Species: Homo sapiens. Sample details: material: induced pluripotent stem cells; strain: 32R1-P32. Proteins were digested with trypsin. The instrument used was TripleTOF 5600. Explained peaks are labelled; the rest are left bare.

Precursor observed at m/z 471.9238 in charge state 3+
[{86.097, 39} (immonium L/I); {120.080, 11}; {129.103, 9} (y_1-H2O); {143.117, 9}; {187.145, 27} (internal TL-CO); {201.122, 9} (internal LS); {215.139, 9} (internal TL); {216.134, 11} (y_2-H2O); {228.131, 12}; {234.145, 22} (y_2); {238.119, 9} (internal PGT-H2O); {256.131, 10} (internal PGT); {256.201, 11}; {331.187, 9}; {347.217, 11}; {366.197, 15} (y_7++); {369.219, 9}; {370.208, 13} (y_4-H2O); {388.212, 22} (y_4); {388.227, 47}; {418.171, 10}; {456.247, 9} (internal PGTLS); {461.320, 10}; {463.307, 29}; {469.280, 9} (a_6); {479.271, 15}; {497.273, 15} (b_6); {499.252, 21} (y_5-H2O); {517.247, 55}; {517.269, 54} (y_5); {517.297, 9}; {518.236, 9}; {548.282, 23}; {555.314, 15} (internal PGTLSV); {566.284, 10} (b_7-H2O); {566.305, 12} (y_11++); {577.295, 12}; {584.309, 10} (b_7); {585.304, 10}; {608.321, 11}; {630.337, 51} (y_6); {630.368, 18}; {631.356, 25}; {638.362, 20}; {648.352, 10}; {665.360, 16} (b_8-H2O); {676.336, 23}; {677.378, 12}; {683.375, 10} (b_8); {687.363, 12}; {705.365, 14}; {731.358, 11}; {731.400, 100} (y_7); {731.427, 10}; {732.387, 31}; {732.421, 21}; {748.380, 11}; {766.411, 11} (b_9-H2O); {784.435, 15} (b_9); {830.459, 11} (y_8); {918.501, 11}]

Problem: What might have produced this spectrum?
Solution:
  AGPGTLSVTIEGPSK (0.99)